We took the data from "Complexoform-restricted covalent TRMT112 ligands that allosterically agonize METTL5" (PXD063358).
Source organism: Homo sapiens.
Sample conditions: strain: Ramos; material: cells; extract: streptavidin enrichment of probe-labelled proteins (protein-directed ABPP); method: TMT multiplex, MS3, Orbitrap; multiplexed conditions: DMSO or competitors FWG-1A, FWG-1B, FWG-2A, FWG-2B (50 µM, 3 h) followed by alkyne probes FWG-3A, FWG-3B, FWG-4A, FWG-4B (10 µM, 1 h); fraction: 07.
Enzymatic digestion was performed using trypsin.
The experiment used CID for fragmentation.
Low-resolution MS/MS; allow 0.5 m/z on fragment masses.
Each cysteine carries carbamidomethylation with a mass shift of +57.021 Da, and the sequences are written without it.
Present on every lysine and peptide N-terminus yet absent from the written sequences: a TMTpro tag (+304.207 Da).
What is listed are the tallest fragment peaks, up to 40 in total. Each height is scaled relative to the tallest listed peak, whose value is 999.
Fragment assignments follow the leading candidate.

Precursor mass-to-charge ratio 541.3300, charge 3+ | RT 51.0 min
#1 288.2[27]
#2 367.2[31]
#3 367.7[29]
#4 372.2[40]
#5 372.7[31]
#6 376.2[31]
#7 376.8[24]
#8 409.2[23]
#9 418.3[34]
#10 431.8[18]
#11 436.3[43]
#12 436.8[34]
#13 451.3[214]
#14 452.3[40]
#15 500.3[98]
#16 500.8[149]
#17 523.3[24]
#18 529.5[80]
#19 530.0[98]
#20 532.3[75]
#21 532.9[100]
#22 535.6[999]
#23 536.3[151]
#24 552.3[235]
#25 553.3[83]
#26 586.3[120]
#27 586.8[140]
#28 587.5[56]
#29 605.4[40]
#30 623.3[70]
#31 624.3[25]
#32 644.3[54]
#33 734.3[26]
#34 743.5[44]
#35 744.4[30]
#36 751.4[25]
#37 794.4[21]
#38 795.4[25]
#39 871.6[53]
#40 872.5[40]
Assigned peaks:
* 372.2 = b4++
* 376.2 = y4++
* 418.3 = b1
* 436.3 = b5++
* 451.3 = y1
* 452.3 = y1 isotope
* 500.3 = b6++
* 552.3 = y2
* 553.3 = y2 isotope
* 586.8 = b8++
* 605.4 = y3-H2O
* 623.3 = y3
* 624.3 = y3 isotope
* 644.3 = b3
* 743.5 = b4
* 751.4 = y4
* 871.6 = b5
Candidates:
1) LPEVQQATK (prob. 0.99)
Modifications: only the fixed ones
Calculated monoisotopic mass: 1620.9696 Da
Matched intensity: 36%
From protein: Treacle protein (TCOF1, Q13428)
Position in protein: 1130-1138
Organism: Homo sapiens
Measured neutral mass: 1620.968 Da